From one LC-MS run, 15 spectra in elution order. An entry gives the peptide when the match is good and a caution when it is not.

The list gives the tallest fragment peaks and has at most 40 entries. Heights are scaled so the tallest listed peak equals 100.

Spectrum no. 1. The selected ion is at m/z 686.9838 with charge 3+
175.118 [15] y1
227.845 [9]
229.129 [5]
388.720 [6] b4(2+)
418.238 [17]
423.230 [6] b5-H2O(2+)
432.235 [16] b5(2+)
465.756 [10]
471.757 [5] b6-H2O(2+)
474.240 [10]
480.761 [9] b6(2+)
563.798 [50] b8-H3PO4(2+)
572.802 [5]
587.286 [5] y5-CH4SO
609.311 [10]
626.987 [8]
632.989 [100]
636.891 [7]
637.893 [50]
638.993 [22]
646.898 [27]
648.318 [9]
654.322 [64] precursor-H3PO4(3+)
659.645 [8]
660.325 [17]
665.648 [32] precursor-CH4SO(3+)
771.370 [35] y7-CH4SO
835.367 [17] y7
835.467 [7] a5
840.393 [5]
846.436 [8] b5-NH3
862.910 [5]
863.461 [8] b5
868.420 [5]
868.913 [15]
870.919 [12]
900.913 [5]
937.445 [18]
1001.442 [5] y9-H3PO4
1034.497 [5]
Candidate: [TMTpro]-RNSNSPPS[Phospho]PSSM[Oxidation]NQR, good, 90%
Precursor mass error: +1.0 ppm | Protein: Interferon regulatory factor 2-binding protein 2 (IRF2BP2, Q7Z5L9)

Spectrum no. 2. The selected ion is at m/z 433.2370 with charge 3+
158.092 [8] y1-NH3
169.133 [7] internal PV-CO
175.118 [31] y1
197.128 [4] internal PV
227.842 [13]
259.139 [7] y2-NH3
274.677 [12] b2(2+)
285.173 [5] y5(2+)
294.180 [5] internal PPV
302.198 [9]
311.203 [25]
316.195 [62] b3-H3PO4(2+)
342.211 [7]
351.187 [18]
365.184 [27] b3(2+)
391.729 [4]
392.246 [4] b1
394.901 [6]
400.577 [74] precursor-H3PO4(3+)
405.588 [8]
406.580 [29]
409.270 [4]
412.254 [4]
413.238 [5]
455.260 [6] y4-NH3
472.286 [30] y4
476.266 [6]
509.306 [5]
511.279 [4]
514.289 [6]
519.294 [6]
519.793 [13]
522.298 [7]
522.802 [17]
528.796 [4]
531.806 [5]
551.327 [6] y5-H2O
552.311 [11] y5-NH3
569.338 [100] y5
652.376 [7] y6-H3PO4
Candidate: [TMTpro]-SRT[Phospho]PPVTR, firm, 99%
Precursor mass error: +1.2 ppm | Protein: Serine/arginine repetitive matrix protein 2 (SRRM2, Q9UQ35)

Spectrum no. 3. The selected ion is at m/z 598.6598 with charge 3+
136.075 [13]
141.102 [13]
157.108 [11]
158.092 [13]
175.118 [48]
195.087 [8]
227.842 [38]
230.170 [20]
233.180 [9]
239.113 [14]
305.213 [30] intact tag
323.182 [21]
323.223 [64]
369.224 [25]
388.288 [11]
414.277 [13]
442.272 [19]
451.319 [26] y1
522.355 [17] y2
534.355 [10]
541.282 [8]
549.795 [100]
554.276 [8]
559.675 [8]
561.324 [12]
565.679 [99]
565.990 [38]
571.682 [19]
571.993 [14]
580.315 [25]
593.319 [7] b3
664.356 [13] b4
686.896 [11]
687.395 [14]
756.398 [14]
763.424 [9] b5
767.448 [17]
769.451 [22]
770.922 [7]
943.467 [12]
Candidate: [TMTpro]-NSSAVEQDHAK[TMTpro], good, 90%
Precursor mass error: +0.6 ppm | Protein: CDKN2A-interacting protein (CDKN2AIP, Q9NXV6)

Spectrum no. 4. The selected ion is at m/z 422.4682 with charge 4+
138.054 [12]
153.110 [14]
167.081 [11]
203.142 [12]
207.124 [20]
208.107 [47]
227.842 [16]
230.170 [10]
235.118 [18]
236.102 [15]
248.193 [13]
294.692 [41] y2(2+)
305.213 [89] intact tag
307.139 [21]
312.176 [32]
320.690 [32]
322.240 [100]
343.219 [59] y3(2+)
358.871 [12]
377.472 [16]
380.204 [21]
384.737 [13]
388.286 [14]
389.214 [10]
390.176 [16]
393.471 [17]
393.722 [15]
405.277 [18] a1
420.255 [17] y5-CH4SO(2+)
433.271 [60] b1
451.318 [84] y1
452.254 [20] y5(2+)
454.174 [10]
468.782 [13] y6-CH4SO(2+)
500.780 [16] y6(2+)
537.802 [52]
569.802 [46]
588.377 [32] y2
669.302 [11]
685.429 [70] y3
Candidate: [TMTpro]-QSS[Phospho]PAM[Oxidation]PHK[TMTpro], fair, 65%; [TMTpro]-QS[Phospho]SPAM[Oxidation]PHK[TMTpro], speculative, 35%
The peaks do not settle the modification site.
Protein: TRAF2 and NCK-interacting protein kinase (TNIK, Q9UKE5)

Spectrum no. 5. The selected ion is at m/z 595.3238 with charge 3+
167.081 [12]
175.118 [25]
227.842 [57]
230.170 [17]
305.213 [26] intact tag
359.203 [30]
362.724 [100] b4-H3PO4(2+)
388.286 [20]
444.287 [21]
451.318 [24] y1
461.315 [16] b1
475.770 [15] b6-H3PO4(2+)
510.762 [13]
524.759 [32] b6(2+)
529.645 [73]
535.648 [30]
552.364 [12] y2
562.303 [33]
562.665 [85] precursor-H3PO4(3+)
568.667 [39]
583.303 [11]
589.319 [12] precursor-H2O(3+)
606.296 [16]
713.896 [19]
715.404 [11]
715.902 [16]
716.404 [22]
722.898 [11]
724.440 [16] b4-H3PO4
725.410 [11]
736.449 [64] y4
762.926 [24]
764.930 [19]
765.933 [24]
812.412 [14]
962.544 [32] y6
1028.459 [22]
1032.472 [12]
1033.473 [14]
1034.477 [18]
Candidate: [TMTpro]-RPPS[Phospho]PEPSTK[TMTpro], firm, 99%
Precursor mass error: -1.7 ppm | Protein: Spectrin beta chain, non-erythrocytic 1 (SPTBN1, Q01082)

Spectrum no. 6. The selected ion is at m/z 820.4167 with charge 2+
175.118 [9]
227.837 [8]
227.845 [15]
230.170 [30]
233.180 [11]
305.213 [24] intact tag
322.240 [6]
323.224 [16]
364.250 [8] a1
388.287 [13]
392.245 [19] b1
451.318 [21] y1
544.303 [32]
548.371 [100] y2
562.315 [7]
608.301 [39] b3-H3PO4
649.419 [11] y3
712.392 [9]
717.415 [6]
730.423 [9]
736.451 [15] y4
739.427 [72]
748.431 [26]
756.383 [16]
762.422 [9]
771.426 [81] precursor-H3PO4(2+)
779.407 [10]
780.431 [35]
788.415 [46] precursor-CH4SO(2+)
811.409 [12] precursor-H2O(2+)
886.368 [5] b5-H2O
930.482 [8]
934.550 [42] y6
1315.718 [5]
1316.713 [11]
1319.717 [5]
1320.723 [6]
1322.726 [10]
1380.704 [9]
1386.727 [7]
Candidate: [TMTpro]-SM[Oxidation]S[Phospho]PTSTPK[TMTpro], firm, 99%
Precursor mass error: +0.2 ppm | Protein: Pre-mRNA cleavage complex 2 protein Pcf11 (PCF11, O94913)

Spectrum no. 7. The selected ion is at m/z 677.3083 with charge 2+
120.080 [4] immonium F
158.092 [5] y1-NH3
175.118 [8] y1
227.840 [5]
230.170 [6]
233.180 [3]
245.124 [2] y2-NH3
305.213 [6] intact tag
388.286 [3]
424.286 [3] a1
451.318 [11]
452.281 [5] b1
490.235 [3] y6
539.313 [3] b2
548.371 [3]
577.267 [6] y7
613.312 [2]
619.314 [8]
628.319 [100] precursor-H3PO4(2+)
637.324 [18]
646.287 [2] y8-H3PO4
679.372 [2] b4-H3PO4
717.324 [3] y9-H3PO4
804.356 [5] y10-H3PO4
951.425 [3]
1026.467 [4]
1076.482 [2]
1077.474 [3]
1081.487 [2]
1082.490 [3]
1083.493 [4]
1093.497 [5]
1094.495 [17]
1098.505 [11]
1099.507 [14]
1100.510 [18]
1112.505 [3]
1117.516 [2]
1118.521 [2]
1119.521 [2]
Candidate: [TMTpro]-FSAS[Phospho]SGGGGSR, firm, 98%
Precursor mass error: -1.9 ppm | Protein: Eukaryotic translation initiation factor 4 gamma 2 (EIF4G2, P78344)

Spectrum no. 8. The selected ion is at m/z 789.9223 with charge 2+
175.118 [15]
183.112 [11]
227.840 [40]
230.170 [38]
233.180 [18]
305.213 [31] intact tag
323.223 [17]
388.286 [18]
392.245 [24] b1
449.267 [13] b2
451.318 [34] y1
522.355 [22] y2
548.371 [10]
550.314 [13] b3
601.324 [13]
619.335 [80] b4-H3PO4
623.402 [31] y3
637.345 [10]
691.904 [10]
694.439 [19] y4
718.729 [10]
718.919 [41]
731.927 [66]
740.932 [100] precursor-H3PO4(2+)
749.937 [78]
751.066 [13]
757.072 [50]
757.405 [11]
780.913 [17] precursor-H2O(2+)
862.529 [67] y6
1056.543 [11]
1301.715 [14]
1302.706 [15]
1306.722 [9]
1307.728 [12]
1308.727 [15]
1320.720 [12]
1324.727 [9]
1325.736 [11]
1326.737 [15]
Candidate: [TMTpro]-SGTS[Phospho]PAATAK[TMTpro], firm, 99%
Precursor mass error: -0.7 ppm | Protein: Zinc finger CCCH domain-containing protein 3 (ZC3H3, Q8IXZ2)

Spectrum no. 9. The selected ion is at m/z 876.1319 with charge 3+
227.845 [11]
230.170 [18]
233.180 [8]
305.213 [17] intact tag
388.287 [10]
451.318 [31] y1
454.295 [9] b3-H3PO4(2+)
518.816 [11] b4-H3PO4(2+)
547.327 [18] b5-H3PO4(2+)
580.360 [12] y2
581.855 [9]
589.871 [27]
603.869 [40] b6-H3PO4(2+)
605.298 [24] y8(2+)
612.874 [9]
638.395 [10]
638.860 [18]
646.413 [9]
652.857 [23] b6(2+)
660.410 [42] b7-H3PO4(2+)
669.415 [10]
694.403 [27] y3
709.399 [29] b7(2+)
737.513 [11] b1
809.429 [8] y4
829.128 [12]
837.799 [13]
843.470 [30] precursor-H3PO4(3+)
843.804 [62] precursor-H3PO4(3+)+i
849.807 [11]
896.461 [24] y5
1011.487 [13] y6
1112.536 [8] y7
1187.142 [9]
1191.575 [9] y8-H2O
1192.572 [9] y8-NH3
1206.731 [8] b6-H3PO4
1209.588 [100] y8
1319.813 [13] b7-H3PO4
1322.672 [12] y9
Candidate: [TMTpro]-K[TMTpro]TS[Phospho]EGIIPTDSDNEK[TMTpro], fair, 80%; [TMTpro]-K[TMTpro]T[Phospho]SEGIIPTDSDNEK[TMTpro], speculative, 20%
The peaks do not settle the modification site.
Protein: Phosphatidylinositol 3,4,5-trisphosphate-dependent Rac exchanger 2 protein (PREX2, Q70Z35)

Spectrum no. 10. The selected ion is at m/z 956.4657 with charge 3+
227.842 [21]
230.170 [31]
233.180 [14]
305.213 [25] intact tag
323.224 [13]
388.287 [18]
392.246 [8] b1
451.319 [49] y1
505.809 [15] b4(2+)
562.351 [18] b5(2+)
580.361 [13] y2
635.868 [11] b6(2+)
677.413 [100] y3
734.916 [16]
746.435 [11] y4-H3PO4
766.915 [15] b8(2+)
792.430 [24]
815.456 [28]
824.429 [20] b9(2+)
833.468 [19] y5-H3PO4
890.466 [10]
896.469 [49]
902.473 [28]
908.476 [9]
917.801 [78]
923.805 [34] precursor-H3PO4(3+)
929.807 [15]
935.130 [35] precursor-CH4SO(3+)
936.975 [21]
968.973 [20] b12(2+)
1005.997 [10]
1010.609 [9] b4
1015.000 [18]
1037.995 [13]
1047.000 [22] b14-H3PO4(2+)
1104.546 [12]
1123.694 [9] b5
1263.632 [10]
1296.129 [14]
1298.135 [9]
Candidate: [TMTpro]-SK[TMTpro]GELM[Oxidation]FDDSSDSS[Phospho]PEK[TMTpro], good, 95%
Precursor mass error: -0.4 ppm | Protein: PAX-interacting protein 1 (PAXIP1, Q6ZW49)

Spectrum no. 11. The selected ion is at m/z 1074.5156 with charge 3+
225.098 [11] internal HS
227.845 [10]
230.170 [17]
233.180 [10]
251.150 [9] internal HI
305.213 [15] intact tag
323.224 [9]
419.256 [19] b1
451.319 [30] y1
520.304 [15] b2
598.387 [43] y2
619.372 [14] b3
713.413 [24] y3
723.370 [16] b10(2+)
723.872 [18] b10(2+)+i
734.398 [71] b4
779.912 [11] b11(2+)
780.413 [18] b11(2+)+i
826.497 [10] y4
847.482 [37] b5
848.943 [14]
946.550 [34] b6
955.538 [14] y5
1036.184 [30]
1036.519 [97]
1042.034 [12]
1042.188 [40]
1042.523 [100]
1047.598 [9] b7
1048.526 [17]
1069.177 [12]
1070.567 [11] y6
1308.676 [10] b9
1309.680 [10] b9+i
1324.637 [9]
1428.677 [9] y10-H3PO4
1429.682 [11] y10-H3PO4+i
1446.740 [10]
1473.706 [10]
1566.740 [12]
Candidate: [TMTpro]-NTVDLVTTC[Carbamidomethyl]HIHSS[Phospho]SDDEIDFK[TMTpro], speculative, 35%; [TMTpro]-NTVDLVTTC[Carbamidomethyl]HIHSSS[Phospho]DDEIDFK[TMTpro], speculative, 35%; [TMTpro]-NTVDLVTTC[Carbamidomethyl]HIHS[Phospho]SSDDEIDFK[TMTpro], speculative, 25%
The peaks do not settle the modification site.
Protein: Serine/threonine-protein phosphatase 6 regulatory subunit 3 (PPP6R3, Q5H9R7)

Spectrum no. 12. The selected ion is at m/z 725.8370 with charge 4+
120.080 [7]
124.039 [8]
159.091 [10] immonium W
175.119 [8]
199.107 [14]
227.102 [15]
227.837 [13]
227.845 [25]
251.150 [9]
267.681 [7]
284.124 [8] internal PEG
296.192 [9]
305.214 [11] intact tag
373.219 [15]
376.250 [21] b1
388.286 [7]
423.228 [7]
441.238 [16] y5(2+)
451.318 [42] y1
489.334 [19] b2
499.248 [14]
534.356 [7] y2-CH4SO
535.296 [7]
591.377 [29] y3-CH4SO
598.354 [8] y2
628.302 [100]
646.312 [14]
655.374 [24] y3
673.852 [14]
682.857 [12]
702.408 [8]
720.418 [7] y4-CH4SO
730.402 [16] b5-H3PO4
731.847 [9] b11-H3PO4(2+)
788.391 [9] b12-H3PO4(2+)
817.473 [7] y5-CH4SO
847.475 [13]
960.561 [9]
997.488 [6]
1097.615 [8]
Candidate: [TMTpro]-AIGS[Phospho]DTS[Phospho]DIVHIWC[Carbamidomethyl]PEGM[Oxidation]K[TMTpro], fair, 65%; [TMTpro]-AIGS[Phospho]DT[Phospho]SDIVHIWC[Carbamidomethyl]PEGM[Oxidation]K[TMTpro], speculative, 20%; [TMTpro]-AIGSDT[Phospho]S[Phospho]DIVHIWC[Carbamidomethyl]PEGM[Oxidation]K[TMTpro], speculative, 10%
The peaks do not settle the modification site.
Protein: Centromere protein U (CENPU, Q71F23)

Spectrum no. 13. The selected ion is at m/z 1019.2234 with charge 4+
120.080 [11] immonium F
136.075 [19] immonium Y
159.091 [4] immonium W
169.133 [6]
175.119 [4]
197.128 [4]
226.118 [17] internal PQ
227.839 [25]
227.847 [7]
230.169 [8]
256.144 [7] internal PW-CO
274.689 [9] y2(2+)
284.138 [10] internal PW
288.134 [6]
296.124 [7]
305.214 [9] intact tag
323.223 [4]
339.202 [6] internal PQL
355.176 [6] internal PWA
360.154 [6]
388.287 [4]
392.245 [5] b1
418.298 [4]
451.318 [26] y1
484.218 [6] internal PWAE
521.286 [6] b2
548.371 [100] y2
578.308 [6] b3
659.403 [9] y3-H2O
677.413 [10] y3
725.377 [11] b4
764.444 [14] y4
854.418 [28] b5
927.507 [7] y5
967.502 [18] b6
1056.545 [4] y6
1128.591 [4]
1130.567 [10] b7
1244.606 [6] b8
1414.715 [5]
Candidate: [TMTpro]-SEGFELYNNSTQNGS[Phospho]PESPQLPWAEYSEPK[TMTpro], tentative, 40%; [TMTpro]-SEGFELYNNSTQNGSPES[Phospho]PQLPWAEYSEPK[TMTpro], speculative, 35%; [TMTpro]-SEGFELYNNS[Phospho]TQNGSPESPQLPWAEYSEPK[TMTpro], speculative, 10%
The peaks do not settle the modification site.
Protein: Afadin (AFDN, P55196)

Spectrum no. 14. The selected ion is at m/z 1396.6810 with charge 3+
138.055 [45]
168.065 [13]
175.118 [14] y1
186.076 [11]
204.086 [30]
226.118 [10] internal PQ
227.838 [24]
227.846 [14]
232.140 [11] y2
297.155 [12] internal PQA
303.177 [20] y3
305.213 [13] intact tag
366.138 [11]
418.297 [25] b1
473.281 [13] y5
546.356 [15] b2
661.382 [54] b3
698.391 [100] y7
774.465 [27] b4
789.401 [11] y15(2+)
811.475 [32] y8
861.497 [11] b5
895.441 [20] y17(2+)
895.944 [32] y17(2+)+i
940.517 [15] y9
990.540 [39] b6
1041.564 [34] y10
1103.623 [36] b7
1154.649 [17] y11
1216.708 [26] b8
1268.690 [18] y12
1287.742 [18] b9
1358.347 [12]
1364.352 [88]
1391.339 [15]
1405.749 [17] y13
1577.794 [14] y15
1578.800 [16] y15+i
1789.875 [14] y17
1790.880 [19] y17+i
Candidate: [TMTpro]-LQDISELLATGAGLS[Phospho]ESEAEPDGDHNITELPQAVAGR, tentative, 45%; [TMTpro]-LQDISELLATGAGLSES[Phospho]EAEPDGDHNITELPQAVAGR, tentative, 45%; [TMTpro]-LQDISELLAT[Phospho]GAGLSESEAEPDGDHNITELPQAVAGR, speculative, 10%
The peaks do not settle the modification site.
Protein: Suppressor of SWI4 1 homolog (PPAN, Q9NQ55)

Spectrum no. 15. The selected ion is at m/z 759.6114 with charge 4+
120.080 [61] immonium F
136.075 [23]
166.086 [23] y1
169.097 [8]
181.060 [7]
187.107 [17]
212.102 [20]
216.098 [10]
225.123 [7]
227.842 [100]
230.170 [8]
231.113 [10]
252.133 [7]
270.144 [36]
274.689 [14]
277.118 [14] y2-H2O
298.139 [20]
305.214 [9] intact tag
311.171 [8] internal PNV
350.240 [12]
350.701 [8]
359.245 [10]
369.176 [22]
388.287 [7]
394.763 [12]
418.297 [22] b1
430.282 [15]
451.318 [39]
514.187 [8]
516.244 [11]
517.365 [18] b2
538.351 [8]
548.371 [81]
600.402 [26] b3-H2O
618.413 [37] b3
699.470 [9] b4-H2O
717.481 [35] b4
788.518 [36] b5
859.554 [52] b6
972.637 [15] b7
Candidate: [TMTpro]-IVTVAAISQDSNPAT[Phospho]PNVSTNM[Oxidation]EEF, speculative, 30%; [TMTpro]-IVTVAAIS[Phospho]QDSNPATPNVSTNM[Oxidation]EEF, speculative, 20%; [TMTpro]-IVTVAAISQDSNPATPNVS[Phospho]TNM[Oxidation]EEF, speculative, 20%; [TMTpro]-IVTVAAISQDS[Phospho]NPATPNVSTNM[Oxidation]EEF, speculative, 10%
The peaks do not settle the modification site.

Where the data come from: organism=Homo sapiens. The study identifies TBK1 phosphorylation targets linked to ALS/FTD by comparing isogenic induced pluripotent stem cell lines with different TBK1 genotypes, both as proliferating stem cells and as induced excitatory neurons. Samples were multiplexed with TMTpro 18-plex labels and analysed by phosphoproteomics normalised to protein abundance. Experimental condition: method: TMTpro 18-plex, Orbitrap HCD MS2. The digest was prepared with trypsin. The technique used to fragment the peptides was HCD.